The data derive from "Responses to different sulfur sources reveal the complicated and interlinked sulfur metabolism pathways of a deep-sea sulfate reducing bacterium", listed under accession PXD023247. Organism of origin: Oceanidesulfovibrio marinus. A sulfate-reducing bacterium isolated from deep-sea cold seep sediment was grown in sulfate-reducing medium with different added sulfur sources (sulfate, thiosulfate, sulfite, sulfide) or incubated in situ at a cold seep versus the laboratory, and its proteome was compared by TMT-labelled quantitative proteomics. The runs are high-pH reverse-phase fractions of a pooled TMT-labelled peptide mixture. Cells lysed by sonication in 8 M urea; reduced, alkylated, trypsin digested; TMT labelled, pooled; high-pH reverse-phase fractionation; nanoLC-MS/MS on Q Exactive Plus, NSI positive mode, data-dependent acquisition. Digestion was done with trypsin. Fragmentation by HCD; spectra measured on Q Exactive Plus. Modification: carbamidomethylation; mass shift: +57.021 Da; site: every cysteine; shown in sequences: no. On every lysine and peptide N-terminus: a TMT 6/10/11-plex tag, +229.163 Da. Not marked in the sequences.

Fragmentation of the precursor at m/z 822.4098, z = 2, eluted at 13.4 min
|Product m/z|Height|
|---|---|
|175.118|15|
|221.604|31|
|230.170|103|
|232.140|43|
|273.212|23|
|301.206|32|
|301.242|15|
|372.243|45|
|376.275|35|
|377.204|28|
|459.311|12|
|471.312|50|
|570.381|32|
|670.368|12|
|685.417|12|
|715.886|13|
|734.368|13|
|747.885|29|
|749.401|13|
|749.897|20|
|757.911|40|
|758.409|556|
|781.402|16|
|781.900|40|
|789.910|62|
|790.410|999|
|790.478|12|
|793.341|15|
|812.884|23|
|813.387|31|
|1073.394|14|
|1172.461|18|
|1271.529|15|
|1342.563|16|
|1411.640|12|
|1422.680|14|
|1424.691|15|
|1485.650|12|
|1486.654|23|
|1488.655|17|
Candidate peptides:
#1 M[Oxidation]QSAASGENM[Oxidation]K, probability 90%
Monoisotopic mass: 1642.8060 Da
Precursor error: -0.6 ppm
Bonds covered: 3 of 10
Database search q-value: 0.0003
Protein's organism: Oceanidesulfovibrio marinus
Precursor neutral mass: 1642.805 Da
Marked peaks: 790.410 = precursor-CH4SO^2+ | 230.170 = whole tag | 376.275 = y1 | 377.204 = b1 | 734.368 = b5 | 670.368 = b5-CH4SO | 459.311 = y2-CH4SO